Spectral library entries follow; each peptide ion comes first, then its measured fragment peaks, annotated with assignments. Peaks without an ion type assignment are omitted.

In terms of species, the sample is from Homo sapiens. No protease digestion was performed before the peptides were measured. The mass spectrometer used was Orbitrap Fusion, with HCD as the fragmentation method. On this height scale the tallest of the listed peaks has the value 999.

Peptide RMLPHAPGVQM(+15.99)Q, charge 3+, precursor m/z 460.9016
101.071: 164 [Imm-Q], 110.071: 305 [Imm-H], 130.050: 297 [y1-NH3], 147.076: 397 [y1], 155.081: 202 [internal-PG], 230.114: 99 [y2-CH4SO]
235.119: 60 [internal-PH], 254.150: 114 [internal-PGV], 277.086: 68 [y2-NH3], 288.150: 68 [b2], 294.112: 261 [y2], 318.176: 446 [b5++]
353.695: 295 [b6++], 373.239: 107 [a3], 382.208: 127 [internal-PGVQ], 401.233: 439 [b3], 430.732: 367 [b8++], 439.568: 310 [precursor-CH4SO+++]
455.227: 290 [precursor-NH3+++], 480.266: 486 [b9++], 498.286: 235 [b4], 544.296: 999 [b10++], 607.352: 108 [a5], 609.300: 334 [b11-NH3++]
611.317: 68 [y6-CH4SO], 617.814: 658 [b11++], 635.346: 241 [b5], 675.318: 61 [y6], 678.388: 293 [a6], 706.383: 524 [b6]
931.529: 93 [a9], 959.527: 73 [b9]
Probability correct: 0.99

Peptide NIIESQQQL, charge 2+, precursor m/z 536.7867
84.045: 132 [Imm-E-H2O], 86.097: 999 [Imm-L/I], 101.072: 93 [Imm-Q], 132.103: 159 [y1], 200.141: 265 [a2], 228.137: 141 [b2]
242.153: 53 [y2-H2O], 243.137: 110 [y2-NH3], 260.162: 45 [y2], 341.222: 64 [b3], 470.264: 72 [b4], 813.418: 69 [b7]
845.446: 217 [y7], 941.484: 63 [b8]
Probability correct: 0.98